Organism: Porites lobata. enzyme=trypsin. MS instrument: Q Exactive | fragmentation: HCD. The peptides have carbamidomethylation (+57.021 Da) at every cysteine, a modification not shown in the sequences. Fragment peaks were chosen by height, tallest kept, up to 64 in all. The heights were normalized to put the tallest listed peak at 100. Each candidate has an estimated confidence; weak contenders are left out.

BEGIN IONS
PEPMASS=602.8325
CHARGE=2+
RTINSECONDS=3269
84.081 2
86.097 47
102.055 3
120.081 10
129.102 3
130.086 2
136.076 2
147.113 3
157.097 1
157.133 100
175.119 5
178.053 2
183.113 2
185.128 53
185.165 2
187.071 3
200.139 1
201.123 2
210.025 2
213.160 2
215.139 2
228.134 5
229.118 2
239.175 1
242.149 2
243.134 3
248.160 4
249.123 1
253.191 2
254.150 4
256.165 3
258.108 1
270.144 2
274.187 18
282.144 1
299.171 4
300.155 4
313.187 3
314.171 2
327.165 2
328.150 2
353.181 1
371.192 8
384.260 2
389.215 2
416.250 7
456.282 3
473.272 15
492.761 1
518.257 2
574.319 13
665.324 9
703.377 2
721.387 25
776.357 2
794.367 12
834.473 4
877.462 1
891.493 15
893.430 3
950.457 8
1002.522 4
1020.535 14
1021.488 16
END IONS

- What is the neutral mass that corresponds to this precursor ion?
  1203.650 Da; that is (m/z − 1.00728) times 2.

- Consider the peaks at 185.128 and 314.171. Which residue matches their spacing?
  The residue mass of glutamate (E) is 129.043, which matches the gap of 129.043.

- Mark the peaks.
  imm K-NH3 = 84.08, imm L/I = 86.10, imm E = 102.06, imm F = 120.08, y1-H2O = 129.10, y1-NH3 = 130.09, y1 = 147.11, a2 = 157.13, b2 = 185.13, int EG = 187.07, int IE-CO = 215.14, int IE = 243.13, y2 = 248.16, int FT = 249.12, int PAT = 270.14, int IEG-H2O = 282.14, int IEG = 300.16, b3 = 314.17, int TGPA = 327.17, b4-H2O = 353.18, b4 = 371.19, y4 = 416.25, y5 = 473.27, y6 = 574.32, y7-H2O = 703.38, y7 = 721.39, y8 = 834.47, y9 = 891.49, y10-H2O = 1002.52, y10 = 1020.54

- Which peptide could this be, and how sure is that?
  {"AIEGIFTGPATK": "99%"}

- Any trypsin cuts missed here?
  Missed sites: 0.

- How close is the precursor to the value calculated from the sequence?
  A theoretical m/z of 602.8322 puts the error at +0.4 ppm.

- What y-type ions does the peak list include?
  y1, y2, y4, y5, y6, y7, y8, y9 and y10.

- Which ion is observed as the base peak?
  m/z 157.133 is labelled a2, which refers to the first 2 residues (AI), charge 1+, minus CO.